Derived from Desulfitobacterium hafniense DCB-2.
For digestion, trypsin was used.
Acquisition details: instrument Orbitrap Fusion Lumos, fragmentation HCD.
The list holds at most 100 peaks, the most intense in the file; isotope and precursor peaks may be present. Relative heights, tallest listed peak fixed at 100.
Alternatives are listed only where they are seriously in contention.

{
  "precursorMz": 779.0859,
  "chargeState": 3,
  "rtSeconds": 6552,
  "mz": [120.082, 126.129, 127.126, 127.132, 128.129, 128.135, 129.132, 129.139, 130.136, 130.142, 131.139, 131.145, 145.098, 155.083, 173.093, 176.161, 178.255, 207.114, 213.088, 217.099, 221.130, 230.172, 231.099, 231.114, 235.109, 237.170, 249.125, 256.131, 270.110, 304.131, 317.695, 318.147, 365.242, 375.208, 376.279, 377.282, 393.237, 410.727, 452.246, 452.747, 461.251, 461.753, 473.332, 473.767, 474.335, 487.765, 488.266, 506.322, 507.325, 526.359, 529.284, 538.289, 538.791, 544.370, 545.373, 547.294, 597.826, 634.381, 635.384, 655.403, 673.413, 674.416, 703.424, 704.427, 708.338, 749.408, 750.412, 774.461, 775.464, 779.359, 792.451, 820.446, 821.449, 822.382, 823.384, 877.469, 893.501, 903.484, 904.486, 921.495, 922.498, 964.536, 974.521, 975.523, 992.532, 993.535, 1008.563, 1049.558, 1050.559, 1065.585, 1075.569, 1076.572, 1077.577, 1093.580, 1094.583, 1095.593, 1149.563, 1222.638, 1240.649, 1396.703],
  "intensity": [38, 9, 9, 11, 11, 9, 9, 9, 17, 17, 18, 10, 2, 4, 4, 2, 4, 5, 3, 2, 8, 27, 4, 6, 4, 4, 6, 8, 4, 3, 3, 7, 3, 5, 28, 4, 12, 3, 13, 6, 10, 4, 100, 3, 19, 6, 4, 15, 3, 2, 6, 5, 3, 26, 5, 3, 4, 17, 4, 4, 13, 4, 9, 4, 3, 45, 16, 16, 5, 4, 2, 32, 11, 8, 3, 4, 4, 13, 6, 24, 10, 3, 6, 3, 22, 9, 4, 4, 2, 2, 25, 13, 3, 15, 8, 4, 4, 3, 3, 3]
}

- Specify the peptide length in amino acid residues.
  17 amino acid residues.

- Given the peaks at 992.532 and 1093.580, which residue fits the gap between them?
  The gap equals 101.048 and corresponds to threonine (T), which has a residue mass of 101.048.

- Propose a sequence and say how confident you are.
  [+229.1629]-YLQDATATFSSFTEAPK[+229.1629], 99%

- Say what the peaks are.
  120.082 imm. F, 126.129 tag reporter, 127.126 tag reporter, 127.132 tag reporter, 128.129 tag reporter, 128.135 tag reporter, 129.132 tag reporter, 129.139 tag reporter, 130.136 tag reporter, 130.142 tag reporter, 131.139 tag reporter, 131.145 tag reporter, 145.098 int(AT-CO), 155.083 int(AT-H2O), 173.093 int(AT), 207.114 int(FS-CO), 213.088 int(TE-H2O), 217.099 int(FS-H2O), 221.130 int(TF-CO), 230.172 whole tag, 231.099 int(TE), 231.114 int(TF-H2O), 235.109 int(FS), 237.170 y2++, 249.125 int(TF), 365.242 a1, 376.279 y1, 377.282 y1 isotope, 393.237 b1, 473.332 y2, 474.335 y2 isotope, 506.322 b2, 507.325 b2 isotope, 526.359 y3-H2O, 544.370 y3, 545.373 y3 isotope, 634.381 b3, 635.384 b3 isotope, 655.403 y4-H2O, 673.413 y4, 674.416 y4 isotope, 749.408 b4, 750.412 b4 isotope, 774.461 y5, 775.464 y5 isotope, 792.451 a5, 820.446 b5, 821.449 b5 isotope, 893.501 a6, 903.484 b6-H2O, 904.486 b6-H2O isotope, 921.495 b6, 922.498 b6 isotope, 964.536 a7, 974.521 b7-H2O, 975.523 b7-H2O isotope, 992.532 b7, 993.535 b7 isotope, 1008.563 y7, 1065.585 a8, 1075.569 b8-H2O, 1076.572 b8-H2O isotope, 1077.577 b8-H2O 2nd isotope, 1093.580 b8, 1094.583 b8 isotope, 1095.593 b8 2nd isotope, 1222.638 b9-H2O, 1240.649 b9, 1396.703 b11-H2O

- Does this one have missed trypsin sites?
  No missed cleavages.

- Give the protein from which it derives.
  Pyridoxamine 5'-phosphate oxidase-related FMN-binding (Dhaf_2119, B8FS17), residues 111 to 127.